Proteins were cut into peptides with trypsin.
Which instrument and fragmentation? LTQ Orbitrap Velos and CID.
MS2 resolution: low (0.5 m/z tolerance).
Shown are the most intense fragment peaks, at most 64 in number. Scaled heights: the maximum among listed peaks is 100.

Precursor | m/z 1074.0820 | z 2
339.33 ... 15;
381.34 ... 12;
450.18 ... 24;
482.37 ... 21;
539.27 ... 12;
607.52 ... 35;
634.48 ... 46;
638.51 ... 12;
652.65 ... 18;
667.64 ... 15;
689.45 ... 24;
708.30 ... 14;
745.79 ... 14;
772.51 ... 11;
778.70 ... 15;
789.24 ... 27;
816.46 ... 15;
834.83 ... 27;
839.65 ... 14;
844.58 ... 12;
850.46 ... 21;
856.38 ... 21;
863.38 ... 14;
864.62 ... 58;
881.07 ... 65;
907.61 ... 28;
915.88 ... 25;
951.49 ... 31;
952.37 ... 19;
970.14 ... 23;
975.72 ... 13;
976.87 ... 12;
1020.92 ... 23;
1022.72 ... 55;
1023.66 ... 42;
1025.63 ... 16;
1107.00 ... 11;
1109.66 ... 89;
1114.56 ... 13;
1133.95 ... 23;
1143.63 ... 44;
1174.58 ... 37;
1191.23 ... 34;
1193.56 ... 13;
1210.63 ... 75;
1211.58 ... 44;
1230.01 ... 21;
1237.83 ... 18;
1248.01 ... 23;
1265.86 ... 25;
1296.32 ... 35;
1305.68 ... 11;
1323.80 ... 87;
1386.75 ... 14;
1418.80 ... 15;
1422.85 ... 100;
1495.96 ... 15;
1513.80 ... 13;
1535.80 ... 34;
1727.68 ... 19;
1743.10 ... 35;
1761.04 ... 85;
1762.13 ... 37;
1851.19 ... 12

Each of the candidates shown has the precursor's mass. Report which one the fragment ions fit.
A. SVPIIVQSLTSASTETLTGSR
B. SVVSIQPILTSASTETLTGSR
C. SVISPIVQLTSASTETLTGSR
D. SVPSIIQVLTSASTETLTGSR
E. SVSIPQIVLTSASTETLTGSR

The peptide is SVSIPQIVLTSASTETLTGSR (E). b and y ions matched in the spectrum: 9 for A, 9 for B, 11 for C, 10 for D and 13 for E.

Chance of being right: 99%
Peaks accounted for: 634.48: y6+ | 864.62: y8+ +TE | 951.49: y9+ +S | 1022.72: y10+ +A | 1109.66: y11+ +S | 1210.63: y12+ +T | 1323.80: y13+ +L | 1422.85: y14+ +V | 1535.80: y15+ +I | 1761.04: y17+ +PQ | 881.07: y17++ | 1513.80: b15+ | 1305.68: y13-H2O+ | 1265.86: b13-H2O+ | 1495.96: b15-H2O+ | 952.37: y9+ M+1 | 1023.66: y10+ M+1 | 1211.58: y12+ M+1 | 1762.13: y17+ M+1